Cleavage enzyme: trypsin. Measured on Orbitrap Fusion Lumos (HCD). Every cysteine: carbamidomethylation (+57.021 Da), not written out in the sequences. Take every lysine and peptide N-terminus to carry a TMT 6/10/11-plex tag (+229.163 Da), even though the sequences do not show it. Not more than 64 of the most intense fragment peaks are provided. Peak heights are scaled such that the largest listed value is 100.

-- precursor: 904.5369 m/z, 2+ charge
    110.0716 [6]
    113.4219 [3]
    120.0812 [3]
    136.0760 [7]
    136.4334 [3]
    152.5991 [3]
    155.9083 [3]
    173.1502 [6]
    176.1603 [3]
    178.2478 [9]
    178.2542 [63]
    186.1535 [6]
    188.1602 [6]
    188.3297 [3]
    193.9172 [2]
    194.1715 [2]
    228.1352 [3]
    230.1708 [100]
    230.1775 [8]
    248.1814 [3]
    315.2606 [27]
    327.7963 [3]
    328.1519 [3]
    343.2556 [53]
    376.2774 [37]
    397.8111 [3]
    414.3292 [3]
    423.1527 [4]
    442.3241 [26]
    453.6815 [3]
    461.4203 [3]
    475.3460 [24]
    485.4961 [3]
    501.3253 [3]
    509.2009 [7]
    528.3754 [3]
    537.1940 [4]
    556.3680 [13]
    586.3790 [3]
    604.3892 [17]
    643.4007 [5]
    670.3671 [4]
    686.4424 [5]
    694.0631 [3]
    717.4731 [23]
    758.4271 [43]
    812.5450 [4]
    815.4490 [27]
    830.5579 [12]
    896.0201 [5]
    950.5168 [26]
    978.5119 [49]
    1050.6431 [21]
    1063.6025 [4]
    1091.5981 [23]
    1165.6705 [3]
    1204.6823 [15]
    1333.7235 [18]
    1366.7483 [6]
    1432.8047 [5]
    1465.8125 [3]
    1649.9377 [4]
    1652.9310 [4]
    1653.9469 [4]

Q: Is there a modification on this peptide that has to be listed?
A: Negative.

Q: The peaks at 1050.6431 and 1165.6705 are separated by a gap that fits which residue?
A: Delta = 115.0274; match: aspartate (D) (residue mass 115.0269).

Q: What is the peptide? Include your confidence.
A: LVNSDGYILEVK
Certainty: 99%

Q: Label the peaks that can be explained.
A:
376.28 → y1
475.35 → y2
604.39 → y3
717.47 → y4
830.56 → y5
1050.64 → y7
1165.67 → y8
1366.75 → y10
1465.81 → y11
343.26 → b1
442.32 → b2
556.37 → b3
643.40 → b4
758.43 → b5
815.45 → b6
978.51 → b7
1091.60 → b8
1204.68 → b9
1333.72 → b10
1432.80 → b11
586.38 → y3-H2O
812.55 → y5-H2O
315.26 → a1
414.33 → a2
528.38 → a3
950.52 → a7
1063.60 → a8
896.02 → precursor-NH3++
423.15 → int(SDGY)
136.08 → immonium Y
230.17 → tag ion

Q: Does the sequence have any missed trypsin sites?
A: Missed cleavages: none.

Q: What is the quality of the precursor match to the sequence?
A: Calculated m/z 904.5321 implies an error of +5.3 ppm.

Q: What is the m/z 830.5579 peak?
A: m/z 830.5579 is labelled y5, which refers to the last 5 residues (ILEVK), charge 1+.